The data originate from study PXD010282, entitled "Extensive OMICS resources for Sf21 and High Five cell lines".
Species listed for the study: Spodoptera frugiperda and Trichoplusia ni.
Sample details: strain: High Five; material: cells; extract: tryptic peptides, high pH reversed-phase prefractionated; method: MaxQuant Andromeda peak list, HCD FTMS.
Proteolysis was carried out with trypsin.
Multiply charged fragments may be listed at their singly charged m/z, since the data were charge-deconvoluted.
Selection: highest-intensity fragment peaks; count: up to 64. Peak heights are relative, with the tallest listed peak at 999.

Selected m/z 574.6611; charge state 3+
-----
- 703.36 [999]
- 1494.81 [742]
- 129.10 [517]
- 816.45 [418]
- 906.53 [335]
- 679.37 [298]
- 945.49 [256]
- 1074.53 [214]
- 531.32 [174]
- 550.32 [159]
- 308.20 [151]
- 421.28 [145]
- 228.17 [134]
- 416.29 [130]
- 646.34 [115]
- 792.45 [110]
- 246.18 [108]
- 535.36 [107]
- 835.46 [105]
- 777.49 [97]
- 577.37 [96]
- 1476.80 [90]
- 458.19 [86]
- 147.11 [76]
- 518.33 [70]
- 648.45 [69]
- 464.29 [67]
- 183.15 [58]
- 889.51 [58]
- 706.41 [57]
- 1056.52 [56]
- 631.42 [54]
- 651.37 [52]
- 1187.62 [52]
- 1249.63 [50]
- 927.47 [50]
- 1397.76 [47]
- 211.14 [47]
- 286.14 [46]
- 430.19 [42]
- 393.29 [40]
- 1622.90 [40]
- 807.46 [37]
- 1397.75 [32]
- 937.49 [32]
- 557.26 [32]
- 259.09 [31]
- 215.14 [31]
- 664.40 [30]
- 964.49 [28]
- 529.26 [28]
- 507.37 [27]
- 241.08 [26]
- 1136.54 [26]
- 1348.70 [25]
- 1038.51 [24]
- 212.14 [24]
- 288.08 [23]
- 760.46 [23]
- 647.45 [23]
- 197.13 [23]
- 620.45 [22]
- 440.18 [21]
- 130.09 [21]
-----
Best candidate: VKPPLIEELGDDGLVK, near certain
PTMs: none
Elemental formula: C78H132N18O25
Matched intensity: 84%
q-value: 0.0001
Protein's organism: Trichoplusia ni
Observed mass: 1720.961 Da
Stretches of unproven order: P4-L5, G13-L14
Annotated peaks:
147.11	y(1)
246.18	y(2)
416.29	y(4)
531.32	y(5)
646.34	y(6)
703.36	y(7)
816.45	y(8)
945.49	y(9)
1074.53	y(10)
1187.62	y(11)
1397.75	y(13)
1494.81	y(14)
1622.90	y(15)
228.17	b(2)
535.36	b(5)
648.45	b(6)
777.49	b(7)
906.53	b(8)
1476.80	b(14)
129.10	y(1)-H2O
130.09	y(1)-NH3
927.47	y(9)-H2O
1056.52	y(10)-H2O
529.26	y(10)-NH3^2
211.14	b(2)-NH3
308.20	b(3)-NH3
518.33	b(5)-NH3
631.42	b(6)-NH3
760.46	b(7)-NH3
889.51	b(8)-NH3
507.37	a(5)
620.45	a(6)
241.08	internal EE-H2O
259.09	internal EE
286.14	internal LGD
288.08	internal GDD
421.28	internal PPLI
550.32	internal PPLIE
679.37	internal PPLIEE